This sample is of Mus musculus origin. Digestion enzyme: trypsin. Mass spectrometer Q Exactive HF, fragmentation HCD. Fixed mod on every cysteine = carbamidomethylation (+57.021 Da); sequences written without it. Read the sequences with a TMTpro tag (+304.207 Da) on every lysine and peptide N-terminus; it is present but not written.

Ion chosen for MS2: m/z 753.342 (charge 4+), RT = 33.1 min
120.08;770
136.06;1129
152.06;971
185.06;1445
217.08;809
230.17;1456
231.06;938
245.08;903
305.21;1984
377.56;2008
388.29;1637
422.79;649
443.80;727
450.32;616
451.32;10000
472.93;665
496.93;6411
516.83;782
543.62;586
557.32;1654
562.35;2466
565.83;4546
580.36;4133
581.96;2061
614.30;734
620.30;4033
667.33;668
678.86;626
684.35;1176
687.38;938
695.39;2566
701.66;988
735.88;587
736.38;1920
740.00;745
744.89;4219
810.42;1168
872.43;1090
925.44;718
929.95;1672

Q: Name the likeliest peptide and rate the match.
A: GRLVREDENDAS(+79.97)DDEDDDEK
Confidence: high, 99%

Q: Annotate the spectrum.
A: 451.32 = y1 | 580.36 = y2 | 695.39 = y3 | 810.42 = y4 | 925.44 = y5 | 443.80 = b5²⁺ | 565.83 = b7²⁺ | 377.56 = b7³⁺ | 687.38 = b9²⁺ | 744.89 = b10²⁺ | 496.93 = b10³⁺ | 562.35 = y2-H2O | 557.32 = b7-NH3²⁺ | 678.86 = b9-NH3²⁺ | 735.88 = b10-H2O²⁺ | 736.38 = b10-NH3²⁺ | 872.43 = b13-H3PO4²⁺ | 929.95 = b14-H3PO4²⁺ | 217.08 = internal-ED-CO | 231.06 = internal-DD | 245.08 = internal-ED | 305.21 = whole tag

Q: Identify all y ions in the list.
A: y1, y2, y3, y4 and y5.